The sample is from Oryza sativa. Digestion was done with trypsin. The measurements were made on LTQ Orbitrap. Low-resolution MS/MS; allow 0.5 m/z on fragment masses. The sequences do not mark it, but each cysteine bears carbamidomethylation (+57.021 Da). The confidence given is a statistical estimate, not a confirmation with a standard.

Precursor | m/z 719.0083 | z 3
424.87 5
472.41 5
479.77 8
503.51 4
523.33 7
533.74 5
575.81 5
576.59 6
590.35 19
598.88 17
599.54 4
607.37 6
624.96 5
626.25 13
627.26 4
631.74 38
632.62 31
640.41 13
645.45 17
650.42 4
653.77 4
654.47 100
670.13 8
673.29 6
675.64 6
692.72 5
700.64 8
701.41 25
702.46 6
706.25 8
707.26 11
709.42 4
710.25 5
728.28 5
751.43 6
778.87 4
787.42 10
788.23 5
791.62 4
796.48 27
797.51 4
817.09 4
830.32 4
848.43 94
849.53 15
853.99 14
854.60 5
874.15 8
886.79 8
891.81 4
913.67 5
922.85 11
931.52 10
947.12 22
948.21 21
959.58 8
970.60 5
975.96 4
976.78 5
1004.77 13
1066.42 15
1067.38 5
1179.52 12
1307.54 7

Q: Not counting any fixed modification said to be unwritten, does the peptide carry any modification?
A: No, none to report.

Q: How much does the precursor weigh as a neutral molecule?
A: It comes to 2154.003 Da, via (m/z − 1.00728) × 3.

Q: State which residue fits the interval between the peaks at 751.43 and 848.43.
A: Delta = 97.00; match: proline (P) (residue mass 97.05).

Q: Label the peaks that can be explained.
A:
650.42,y6
751.43,y7 +T
848.43,y8 +P
796.48,y14^2+
853.99,y15^2+ +D
947.12,y16^2+ +W
631.74,y16^3+
701.41,b5
1066.42,b8 +PMH
533.74,b8^2+
1179.52,b9 +L
590.35,b9^2+
1307.54,b10 +Q
654.47,b10^2+
931.52,b16^2+
787.42,y14-H2O^2+
645.45,b10-H2O^2+
922.85,b16-H2O^2+ or b16-NH3^2+
1004.77,y17^2+ or b17^2+
702.46,b5 13C
849.53,y8 13C
1067.38,b8 13C

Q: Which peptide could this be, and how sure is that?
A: FDWDHPMHLQPTSPTAFK (99%)

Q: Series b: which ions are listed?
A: b5, b8, b9, b10 and b16.

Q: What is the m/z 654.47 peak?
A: Ion b10^2+ is the peak at m/z 654.47: the first 10 residues (FDWDHPMHLQ), charge 2+.

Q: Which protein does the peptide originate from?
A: UDP-glucose 6-dehydrogenase 3 (UGD3, Q9AUV6), residues 381 to 398; it is shared, with other genes numbering 2.

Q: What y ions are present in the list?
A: y6, y7, y8, y14, y15 and y16.